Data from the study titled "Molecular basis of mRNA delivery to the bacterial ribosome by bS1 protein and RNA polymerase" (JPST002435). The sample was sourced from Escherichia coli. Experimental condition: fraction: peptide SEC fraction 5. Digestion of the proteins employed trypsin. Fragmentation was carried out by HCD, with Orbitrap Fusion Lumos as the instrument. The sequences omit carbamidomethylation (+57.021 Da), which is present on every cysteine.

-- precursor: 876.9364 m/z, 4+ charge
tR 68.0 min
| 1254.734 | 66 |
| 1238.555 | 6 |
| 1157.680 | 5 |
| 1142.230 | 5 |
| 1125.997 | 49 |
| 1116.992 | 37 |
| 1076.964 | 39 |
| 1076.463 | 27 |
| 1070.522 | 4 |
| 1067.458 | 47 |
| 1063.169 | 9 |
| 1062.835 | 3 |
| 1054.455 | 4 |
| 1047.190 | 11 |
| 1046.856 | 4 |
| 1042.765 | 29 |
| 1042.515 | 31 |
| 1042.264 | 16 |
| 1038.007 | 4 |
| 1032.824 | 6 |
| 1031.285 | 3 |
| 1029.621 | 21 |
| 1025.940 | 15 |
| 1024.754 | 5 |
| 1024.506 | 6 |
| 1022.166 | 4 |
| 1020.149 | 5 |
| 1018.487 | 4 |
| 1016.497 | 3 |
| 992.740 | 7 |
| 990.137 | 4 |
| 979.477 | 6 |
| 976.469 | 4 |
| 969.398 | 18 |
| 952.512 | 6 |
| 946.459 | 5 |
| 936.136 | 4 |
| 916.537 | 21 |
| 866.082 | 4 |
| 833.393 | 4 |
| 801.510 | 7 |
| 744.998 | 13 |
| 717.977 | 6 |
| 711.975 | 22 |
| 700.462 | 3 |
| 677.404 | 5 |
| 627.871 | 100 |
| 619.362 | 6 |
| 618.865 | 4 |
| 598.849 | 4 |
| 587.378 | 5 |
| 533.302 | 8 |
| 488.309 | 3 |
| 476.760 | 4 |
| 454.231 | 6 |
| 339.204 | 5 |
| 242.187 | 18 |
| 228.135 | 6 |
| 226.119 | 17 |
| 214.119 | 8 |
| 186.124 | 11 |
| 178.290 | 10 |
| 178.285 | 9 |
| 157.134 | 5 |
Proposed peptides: {"MGELMAESHASMRDDFEITVPQIDTLVEIVK": "90%"}
Molecular formula: C151H246N38O51S3; Intensity explained: 62%; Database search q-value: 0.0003; From protein: Galactokinase (galK, P0A6T4)
Assignments: int(PQ) at 226.119, int(PQI) at 339.204, int(PQID) at 454.231, y4 at 488.309, y5 at 587.378, y11-H2O(2+) at 618.865, y11-NH3(2+) at 619.362, y11(2+) at 627.871, y12(2+) at 677.404, y6 at 700.462, b19(3+) at 717.977, y7 at 801.510, y8 at 916.537, b17(2+) at 969.398, b18(2+) at 1025.940, y9 at 1029.621, b19-H2O(2+) at 1067.458, b19(2+) at 1076.463, b19(2+) M+1 at 1076.964, b20-H2O(2+) at 1116.992, b20(2+) at 1125.997, y10 at 1157.680, b22(2+) at 1238.555, y11 at 1254.734